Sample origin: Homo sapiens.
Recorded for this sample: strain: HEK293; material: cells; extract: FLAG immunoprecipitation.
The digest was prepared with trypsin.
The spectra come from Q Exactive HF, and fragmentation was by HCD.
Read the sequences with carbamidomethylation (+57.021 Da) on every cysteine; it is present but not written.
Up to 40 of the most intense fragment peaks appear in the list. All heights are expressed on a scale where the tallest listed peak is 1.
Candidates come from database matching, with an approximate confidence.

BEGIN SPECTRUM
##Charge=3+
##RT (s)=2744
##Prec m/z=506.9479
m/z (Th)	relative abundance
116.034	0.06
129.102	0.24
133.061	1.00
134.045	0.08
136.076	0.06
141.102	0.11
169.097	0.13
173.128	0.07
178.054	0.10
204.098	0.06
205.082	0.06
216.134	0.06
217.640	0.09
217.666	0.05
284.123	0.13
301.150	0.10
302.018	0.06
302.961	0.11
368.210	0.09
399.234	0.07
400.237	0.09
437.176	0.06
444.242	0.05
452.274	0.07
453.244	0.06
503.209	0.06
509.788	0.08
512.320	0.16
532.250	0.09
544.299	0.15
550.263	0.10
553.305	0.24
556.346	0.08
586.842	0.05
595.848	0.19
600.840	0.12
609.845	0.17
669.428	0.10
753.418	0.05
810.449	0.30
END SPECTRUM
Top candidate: LSKQVLPHDSLPAN (0.99)
Mods: none
Theoretical neutral mass: 1517.8202 Da
Mass error: +1.1 ppm
Protein's organism: Homo sapiens
Peptide ends: one end was not made by the enzyme
Order taken from the database: L1-V5, P7-H8
Peak labels:
y1 133.061
b10^2 553.305
b11^2 609.845
b10-H2O^2 544.299
int PA 169.097
y3-NH3 284.123
b11-H2O^2 600.840
int PA-CO 141.102
int PHDSL 550.263
b6 669.428
y3 301.150
b9^2 509.788
b5 556.346
a2 173.128
b8^2 452.274
int SK 216.134
y2 204.098
int PHDS 437.176
y1-NH3 116.034